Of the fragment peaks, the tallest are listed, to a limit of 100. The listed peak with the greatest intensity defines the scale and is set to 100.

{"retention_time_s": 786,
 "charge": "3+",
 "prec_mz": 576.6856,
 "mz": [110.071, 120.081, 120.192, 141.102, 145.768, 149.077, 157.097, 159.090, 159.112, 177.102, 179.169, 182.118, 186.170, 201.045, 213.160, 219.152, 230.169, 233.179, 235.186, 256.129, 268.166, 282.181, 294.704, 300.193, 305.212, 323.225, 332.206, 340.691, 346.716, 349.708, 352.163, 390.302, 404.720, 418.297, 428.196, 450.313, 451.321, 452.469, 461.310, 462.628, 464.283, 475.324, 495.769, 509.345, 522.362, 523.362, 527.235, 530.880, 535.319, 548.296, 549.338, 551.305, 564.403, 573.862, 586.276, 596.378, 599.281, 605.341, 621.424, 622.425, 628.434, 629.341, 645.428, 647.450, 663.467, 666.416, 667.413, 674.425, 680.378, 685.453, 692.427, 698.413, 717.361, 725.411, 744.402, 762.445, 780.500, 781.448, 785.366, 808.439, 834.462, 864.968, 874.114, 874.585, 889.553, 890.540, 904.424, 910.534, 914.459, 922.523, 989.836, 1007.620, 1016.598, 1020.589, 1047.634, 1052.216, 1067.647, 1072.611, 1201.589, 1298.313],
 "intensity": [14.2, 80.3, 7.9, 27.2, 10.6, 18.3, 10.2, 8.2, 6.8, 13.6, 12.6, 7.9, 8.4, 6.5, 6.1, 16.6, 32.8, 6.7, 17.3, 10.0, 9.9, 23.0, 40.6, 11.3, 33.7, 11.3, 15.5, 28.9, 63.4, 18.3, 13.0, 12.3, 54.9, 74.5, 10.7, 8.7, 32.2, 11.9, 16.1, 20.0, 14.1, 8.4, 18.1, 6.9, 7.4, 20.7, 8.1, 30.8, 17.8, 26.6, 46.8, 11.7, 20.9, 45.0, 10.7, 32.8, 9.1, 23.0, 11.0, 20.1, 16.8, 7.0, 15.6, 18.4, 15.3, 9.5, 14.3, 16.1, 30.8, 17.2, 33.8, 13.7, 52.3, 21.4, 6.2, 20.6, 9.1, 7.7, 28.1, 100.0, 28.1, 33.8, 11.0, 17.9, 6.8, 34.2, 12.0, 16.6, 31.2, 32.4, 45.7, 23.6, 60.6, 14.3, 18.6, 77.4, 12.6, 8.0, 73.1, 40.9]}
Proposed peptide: (+304.21)-IMMQLVSVAK(+304.21)
Estimated probability: 90%
Formula: C65[13C]14H140N14[15N]4O19S2 | Theoretical neutral mass: 1727.0335 Da | Mass error: +0.9 ppm | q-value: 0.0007 | Protein match: Protein DOP1B (DOP1B, Q9Y3R5) | Location: 1355-1364 | Taxon: Homo sapiens | Order not shown by the fragments: L5-V6
Ions assigned: {"tag ion": 305.212, "a1": 390.302, "b1": 418.297, "y1": 451.321, "y2": 522.362, "b2": 549.338, "y3": 621.424, "b3": 680.378, "b4": 808.439, "b6": 1020.589}

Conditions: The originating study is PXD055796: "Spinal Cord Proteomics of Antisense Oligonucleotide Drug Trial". Organism: Homo sapiens. Sample details: run type: fraction series; material: spinal cord tissue; extract: high-pH reversed-phase peptide fraction; fraction: 54. The protease used was trypsin. Acquisition details: instrument Orbitrap Astral, fragmentation HCD.